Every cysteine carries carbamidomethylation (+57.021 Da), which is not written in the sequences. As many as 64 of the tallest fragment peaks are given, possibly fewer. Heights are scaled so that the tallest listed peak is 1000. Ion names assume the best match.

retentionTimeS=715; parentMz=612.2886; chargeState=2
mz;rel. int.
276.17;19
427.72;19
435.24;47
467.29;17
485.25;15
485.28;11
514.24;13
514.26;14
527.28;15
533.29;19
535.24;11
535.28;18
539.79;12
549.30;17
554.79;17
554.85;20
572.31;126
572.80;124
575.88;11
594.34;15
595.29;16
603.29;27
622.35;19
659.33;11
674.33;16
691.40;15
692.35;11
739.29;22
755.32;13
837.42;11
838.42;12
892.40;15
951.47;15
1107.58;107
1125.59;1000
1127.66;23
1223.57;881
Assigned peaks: 435.24 -> y3+ +PYR; 739.29 -> y5+ +HS(+79.97); 485.28 -> b5+; 622.35 -> b6+ +H; 427.72 -> y7-H3PO4++; 951.47 -> b9-H3PO4+; 603.29 -> prec-H2O++; 1223.57 -> prec+
Proposed peptide: GTLGRHS(+79.97)PYR 0.90
Mods: phosphorylation on S7
Elemental formula: C49H79N18O17P
Monoisotopic mass: 1222.5608 Da
Matched intensity: 38%
Bond coverage: 3 of 9
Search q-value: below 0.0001
Species: Homo sapiens
Neutral mass: 1222.563 Da

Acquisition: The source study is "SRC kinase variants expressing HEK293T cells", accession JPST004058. Source species: Homo sapiens. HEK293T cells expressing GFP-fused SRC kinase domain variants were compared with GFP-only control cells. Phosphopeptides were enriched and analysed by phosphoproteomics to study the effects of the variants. Recorded for this sample: strain: HEK293T; material: cell lysate; extract: TiO2 phosphopeptide enrichment; genotype: GFP only (control). The proteins were cleaved with trypsin.